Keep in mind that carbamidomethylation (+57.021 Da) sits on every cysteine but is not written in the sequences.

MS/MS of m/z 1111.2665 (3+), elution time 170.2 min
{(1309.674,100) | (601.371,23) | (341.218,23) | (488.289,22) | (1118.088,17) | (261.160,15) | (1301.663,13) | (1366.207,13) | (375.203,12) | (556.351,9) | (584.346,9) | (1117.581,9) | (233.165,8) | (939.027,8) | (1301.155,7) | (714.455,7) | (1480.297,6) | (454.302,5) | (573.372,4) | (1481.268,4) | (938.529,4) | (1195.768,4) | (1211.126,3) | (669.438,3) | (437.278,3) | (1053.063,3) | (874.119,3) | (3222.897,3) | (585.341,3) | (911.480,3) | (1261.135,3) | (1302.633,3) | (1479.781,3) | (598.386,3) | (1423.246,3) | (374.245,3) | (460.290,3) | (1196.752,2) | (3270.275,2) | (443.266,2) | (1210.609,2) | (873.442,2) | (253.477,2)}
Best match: IFINLLPTADENDVMYTADIIRPILLAMR
P(correct): 0.90
Alternatives: n/a
Monoisotopic mass: 3330.7720 Da; Precursor error: +1.7 ppm; Bond coverage: 11 of 28; Measured neutral mass: 3330.778 Da
Annotated peaks: 1195.768 -> y10+; 598.386 -> y10++; 938.529 -> y16++; 1053.063 -> y18++; 1117.581 -> y19++; 1210.609 -> y21++; 1261.135 -> y22++; 1309.674 -> y23++; 1366.207 -> y24++; 1479.781 -> y26++; 261.160 -> b2+; 374.245 -> b3+; 488.289 -> b4+; 601.371 -> b5+; 714.455 -> b6+; 1301.155 -> y23-NH3++; 584.346 -> b5-NH3+; 233.165 -> a2+; 460.290 -> a4+; 573.372 -> a5+; 341.218 -> internal INL; 375.203 -> internal FIN; 454.302 -> internal INLL; 1118.088 -> y19++ isotope; 1301.663 -> y23-NH3++ isotope

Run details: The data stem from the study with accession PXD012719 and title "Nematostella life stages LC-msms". Sample origin: Nematostella vectensis. Digestion enzyme: trypsin. Instrument: Q Exactive; fragmentation: HCD.